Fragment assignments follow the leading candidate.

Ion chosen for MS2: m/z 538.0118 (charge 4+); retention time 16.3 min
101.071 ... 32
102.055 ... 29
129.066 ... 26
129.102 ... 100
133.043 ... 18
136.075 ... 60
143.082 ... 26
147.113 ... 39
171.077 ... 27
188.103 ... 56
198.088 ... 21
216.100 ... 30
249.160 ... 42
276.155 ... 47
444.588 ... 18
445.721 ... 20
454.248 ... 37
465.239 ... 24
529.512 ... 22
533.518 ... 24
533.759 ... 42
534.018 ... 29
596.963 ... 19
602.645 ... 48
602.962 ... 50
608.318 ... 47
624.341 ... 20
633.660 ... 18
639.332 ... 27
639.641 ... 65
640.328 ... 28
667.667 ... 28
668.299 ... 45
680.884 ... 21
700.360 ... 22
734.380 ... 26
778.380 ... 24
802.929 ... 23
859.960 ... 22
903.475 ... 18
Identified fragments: 147.11 y1 | 276.16 y2 | 454.25 y11³⁺ | 216.10 b2 | 129.10 y1-H2O | 198.09 b2-H2O | 188.10 a2 | 533.76 prec-NH3⁴⁺ | 101.07 immonium Q | 102.06 immonium E
Peptide call: NTQSNEDLKQEKSELEEK - 0.60; something else - 0.40

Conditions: Sample species: Homo sapiens. Proteins were subjected to digestion with trypsin. The data were collected using HCD fragmentation.